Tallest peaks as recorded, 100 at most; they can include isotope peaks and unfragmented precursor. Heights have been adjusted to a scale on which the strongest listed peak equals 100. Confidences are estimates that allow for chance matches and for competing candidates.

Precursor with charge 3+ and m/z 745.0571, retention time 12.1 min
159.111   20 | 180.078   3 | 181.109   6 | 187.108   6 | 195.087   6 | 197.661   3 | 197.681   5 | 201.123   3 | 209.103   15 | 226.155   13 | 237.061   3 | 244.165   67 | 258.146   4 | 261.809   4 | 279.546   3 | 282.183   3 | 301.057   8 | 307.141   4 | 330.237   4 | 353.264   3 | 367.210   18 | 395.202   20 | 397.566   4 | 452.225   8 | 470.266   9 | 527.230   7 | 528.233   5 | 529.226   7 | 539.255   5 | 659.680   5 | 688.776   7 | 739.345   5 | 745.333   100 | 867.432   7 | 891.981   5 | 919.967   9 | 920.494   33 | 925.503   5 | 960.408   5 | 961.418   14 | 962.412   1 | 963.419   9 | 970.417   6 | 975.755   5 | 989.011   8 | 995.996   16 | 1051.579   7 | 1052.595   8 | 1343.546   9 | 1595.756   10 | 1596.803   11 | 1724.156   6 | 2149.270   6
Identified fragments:
y2 +PK 244.165
y4 +PE 470.266
y9 1051.579
y18^2 919.967
b2 +SV 187.108
b3 +A 258.146
b4 +H 395.202
b5 +G 452.225
b6 +S 539.255
b8 +AE 739.345
b11 +SGS 970.417
y2-18 226.155
a2 159.111
a4 367.210
Peptide call: SVAHGSAESGSLVAERPKPEPK
Confidence in the match: 90%
Could also be: -
Modified residues: none
Monoisotopic mass: 2232.1499 Da
Error: -0.2 ppm
Matched intensity: 35%
Protein match: Uncharacterized protein (SMACR_03978, A0A8S9A0S3)
Protein positions: 1064-1085
Protein's organism: Sordaria macrospora
Precursor neutral mass: 2232.149 Da

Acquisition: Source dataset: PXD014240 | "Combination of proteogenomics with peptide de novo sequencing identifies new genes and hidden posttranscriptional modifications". Source organism: Sordaria macrospora. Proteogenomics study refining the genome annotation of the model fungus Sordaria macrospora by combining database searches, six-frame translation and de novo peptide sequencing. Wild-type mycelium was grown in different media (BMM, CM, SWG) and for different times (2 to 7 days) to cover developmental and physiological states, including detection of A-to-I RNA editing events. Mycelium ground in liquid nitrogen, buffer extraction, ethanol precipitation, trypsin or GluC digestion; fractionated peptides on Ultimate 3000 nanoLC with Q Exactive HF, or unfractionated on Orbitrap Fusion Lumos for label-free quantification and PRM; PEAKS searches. Conditions of this sample: strain: R19027 (wild type); genotype: wild type; genome: PRJNA391581; material: mycelium; time: 7 days; medium: BMM liquid medium; method: trypsin digestion, pH 8. The peptides come from proteins digested with trypsin.